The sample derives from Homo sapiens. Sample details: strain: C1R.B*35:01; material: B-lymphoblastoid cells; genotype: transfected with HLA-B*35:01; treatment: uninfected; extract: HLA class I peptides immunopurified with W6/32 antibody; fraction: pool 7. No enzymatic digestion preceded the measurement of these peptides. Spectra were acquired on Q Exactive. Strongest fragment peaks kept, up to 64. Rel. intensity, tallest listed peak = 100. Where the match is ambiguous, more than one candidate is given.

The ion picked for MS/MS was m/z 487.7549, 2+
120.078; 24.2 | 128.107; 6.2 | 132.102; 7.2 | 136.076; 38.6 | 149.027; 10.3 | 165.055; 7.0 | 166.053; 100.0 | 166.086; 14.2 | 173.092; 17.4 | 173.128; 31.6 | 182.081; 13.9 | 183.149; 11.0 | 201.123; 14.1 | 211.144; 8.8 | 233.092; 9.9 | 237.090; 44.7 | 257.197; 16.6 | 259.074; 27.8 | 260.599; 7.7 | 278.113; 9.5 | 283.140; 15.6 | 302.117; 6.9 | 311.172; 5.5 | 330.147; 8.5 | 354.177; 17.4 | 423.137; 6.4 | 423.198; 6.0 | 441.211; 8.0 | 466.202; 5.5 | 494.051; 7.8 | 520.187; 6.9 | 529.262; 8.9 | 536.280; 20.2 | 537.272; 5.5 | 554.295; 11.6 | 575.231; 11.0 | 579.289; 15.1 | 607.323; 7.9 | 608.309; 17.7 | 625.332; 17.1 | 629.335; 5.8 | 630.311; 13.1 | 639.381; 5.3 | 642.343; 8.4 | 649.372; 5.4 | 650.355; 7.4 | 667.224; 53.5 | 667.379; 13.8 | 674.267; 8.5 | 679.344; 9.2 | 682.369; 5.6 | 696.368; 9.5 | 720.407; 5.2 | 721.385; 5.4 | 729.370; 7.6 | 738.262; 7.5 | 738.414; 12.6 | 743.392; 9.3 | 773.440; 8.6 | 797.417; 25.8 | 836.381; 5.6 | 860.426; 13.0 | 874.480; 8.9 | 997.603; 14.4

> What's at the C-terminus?
M, that is, methionine.

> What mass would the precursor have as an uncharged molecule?
973.495 Da = 2 × (m/z − 1.00728).

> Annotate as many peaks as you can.
166.053 [y1 +M[+15.9949]]; 237.090 [y2 +A]; 211.144 [b2 +LP]; 554.295 [b6]; 667.379 [b7 +L]; 738.414 [b8 +A]; 173.092 [y2-CH4SO]; 797.417 [y9-CH4SO]; 536.280 [b6-H2O]; 537.272 [b6-NH3]; 649.372 [b7-H2O]; 650.355 [b7-NH3]; 720.407 [b8-H2O]; 721.385 [b8-NH3]; 183.149 [a2]; 639.381 [a7]; 283.140 [int(PAN)]; 354.177 [int(PANA)]; 441.211 [int(PANAS)]

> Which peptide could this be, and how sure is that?
1. LPANASLAAM[+15.9949] - high

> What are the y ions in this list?
y1 and y2.

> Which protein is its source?
POU domain, class 2, transcription factor 1 (POU2F1, P14859), residues 583 to 592.

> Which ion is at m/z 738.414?
What appears at m/z 738.414 is b8, namely the first 8 residues (LPANASLA), charge 1+.